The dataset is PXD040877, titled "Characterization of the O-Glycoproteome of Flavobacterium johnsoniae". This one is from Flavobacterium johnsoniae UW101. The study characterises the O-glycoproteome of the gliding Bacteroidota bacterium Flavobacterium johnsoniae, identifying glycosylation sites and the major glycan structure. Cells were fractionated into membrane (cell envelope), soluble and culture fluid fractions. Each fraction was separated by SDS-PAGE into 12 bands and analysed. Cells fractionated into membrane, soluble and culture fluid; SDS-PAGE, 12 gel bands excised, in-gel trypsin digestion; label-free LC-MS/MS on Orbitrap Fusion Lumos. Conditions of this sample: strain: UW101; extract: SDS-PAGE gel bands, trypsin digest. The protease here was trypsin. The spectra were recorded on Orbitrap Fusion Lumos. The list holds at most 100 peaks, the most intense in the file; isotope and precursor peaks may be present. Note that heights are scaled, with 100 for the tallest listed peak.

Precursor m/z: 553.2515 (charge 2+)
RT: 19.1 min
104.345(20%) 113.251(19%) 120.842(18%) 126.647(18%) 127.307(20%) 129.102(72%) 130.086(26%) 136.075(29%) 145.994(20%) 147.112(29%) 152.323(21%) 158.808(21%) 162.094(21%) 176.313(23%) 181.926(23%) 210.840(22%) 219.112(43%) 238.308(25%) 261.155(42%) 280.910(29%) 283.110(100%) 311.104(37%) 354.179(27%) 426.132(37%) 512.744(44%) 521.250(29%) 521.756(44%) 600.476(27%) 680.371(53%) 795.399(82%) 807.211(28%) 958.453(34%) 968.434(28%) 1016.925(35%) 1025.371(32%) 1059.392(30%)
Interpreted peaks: 147.112 y1 +K, 261.155 y2 +N, 680.371 y6, 795.399 y7 +D, 958.453 y8 +Y, 311.104 b2 +M(ox)Y, 426.132 b3 +D, 129.102 y1-H2O, 130.086 y1-NH3, 283.110 a2, 521.250 parent-CH4SO²⁺, 136.075 imm Y
ID: M(ox)YDAGKYNK
Certainty: 99%
Chemical formula: C48H72N12O16S | Theoretical neutral mass: 1104.4910 Da | Error: -2.3 ppm | Intensity explained: 47% | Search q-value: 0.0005 | Taxon: Flavobacterium johnsoniae | Neutral mass: 1104.488 Da